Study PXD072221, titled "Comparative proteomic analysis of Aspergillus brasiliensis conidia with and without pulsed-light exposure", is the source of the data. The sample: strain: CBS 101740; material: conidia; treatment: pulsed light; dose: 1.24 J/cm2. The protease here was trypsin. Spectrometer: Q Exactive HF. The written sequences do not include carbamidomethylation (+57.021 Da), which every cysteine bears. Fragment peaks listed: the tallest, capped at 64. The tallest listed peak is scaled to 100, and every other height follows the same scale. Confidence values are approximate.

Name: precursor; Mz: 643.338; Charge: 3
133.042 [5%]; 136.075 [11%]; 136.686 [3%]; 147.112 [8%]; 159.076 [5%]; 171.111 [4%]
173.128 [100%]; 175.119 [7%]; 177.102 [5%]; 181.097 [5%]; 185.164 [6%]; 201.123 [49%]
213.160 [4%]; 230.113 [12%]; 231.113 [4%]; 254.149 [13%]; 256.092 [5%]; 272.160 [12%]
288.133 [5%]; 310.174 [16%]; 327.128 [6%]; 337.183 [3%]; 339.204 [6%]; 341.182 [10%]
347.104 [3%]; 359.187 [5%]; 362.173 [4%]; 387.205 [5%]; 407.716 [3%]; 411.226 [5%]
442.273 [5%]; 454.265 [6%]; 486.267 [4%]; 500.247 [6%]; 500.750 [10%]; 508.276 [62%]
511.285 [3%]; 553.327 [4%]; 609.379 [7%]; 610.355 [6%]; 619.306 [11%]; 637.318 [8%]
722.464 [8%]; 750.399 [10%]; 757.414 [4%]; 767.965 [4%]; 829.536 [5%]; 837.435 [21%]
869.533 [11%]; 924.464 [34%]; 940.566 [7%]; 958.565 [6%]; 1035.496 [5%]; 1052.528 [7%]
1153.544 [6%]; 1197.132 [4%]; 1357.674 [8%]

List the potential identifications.
VVCIVGFTQSSLEPTYK
P(correct): 0.90

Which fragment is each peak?
133.042 is imm. C(cam), 136.075 is imm. Y, 147.112 is y1, 310.174 is y2, 362.173 is PTY internal, 411.226 is y3, 508.276 is y4, 553.327 is b5-H2O, 619.306 is y5-H2O, 637.318 is y5, 750.399 is y6, 757.414 is b7-H2O, 837.435 is y7, 924.464 is y8, 1035.496 is y9-NH3, 1052.528 is y9, 1357.674 is y12

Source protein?
Nucleoside phosphorylase domain-containing protein (ASPBRDRAFT_656341, A0A1L9V2I8), residues 157 to 173.

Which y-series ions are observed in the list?
y1, y2, y3, y4, y5, y6, y7, y8, y9 and y12.

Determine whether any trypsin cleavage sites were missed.
None present.

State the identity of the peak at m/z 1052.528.
The ion at m/z 1052.528 is y9, corresponding to the last 9 residues (QSSLEPTYK), charge 1+.